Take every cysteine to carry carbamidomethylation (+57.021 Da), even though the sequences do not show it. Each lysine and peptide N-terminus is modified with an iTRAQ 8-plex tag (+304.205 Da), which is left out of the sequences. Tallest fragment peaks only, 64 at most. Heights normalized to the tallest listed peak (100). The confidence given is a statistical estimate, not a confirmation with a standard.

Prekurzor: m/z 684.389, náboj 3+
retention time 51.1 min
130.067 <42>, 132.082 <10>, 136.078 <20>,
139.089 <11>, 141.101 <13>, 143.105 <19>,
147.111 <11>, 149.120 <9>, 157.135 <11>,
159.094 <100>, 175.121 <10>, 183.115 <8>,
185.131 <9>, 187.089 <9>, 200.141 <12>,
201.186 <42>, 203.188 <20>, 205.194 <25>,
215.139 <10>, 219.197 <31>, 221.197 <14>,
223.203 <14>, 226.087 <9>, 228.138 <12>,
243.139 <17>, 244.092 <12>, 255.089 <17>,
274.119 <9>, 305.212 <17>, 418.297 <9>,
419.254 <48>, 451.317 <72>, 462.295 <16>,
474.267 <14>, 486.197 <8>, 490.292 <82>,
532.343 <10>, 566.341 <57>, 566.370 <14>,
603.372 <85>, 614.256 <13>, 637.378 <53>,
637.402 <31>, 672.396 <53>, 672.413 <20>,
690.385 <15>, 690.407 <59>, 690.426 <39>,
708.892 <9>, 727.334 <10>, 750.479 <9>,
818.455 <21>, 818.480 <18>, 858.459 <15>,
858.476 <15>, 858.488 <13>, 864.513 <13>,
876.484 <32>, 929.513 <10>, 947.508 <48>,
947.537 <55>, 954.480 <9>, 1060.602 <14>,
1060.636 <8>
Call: LNASQSLELAFIVADR, probability 0.90
Elemental formula: C84[13C]7H151N24[15N]O28 | Bonds covered: 6 of 15 | Measured neutral mass: 2050.145 Da | Residues whose order the peaks leave open: S6-D15
Annotated peaks: 175.121 is y1; 418.297 is b1; 532.343 is b2; 603.372 is b3; 690.407 is b4; 818.480 is b5; 672.396 is b4-H2O; 305.212 is tag ion

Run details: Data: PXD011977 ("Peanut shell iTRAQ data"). Organism of origin: Arachis hypogaea. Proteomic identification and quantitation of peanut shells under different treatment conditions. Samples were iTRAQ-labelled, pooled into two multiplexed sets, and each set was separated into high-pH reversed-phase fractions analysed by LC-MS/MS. Conditions of this sample: run type: fraction series; material: shell; extract: high-pH reversed-phase peptide fraction; itraq channels: mixed treatment conditions. Cleavage enzyme: trypsin. The mass spectrometer used for acquisition was TripleTOF 5600.